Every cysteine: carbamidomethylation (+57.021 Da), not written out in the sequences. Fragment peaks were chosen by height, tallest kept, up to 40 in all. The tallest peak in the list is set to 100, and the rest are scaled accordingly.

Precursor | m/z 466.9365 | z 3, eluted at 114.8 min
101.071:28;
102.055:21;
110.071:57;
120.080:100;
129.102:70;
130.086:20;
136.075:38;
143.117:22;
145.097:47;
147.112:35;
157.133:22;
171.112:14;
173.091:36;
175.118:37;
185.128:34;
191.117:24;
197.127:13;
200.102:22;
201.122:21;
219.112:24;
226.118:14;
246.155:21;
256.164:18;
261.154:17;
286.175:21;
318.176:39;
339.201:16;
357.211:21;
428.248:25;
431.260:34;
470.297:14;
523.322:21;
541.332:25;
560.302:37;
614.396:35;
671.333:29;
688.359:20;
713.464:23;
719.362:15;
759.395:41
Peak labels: 147.112 is y1 +K; 261.154 is y2 +N; 318.176 is y3 +G; 431.260 is y4 +L; 560.302 is y5 +E; 688.359 is y6 +Q; 759.395 is y7 +A; 173.091 is b2 +TA; 286.175 is b3 +L; 357.211 is b4 +A; 470.297 is b5 +L; 541.332 is b6 +A; 129.102 is y1-H2O; 130.086 is y1-NH3; 671.333 is y6-NH3; 339.201 is b4-H2O; 523.322 is b6-H2O; 145.097 is a2; 143.117 is internal AV-CO; 157.133 is internal AL-CO; 171.112 is internal AV; 185.128 is internal AL; 200.102 is internal AQ; 256.164 is internal ALA; 101.071 is Imm-Q; 102.055 is Imm-E
Possible sequences:
1. TALALAVAQELGNK, probability 99%
Monoisotopic mass: 1397.7878 Da
Explained intensity: 62%
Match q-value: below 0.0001
Organism: Sparus aurata

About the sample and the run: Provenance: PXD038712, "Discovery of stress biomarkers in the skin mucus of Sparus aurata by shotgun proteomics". Species of origin: Sparus aurata. Sample conditions: material: skin mucus; treatment: hypoxia. Protein cleavage by trypsin. Instrument of acquisition: Q Exactive.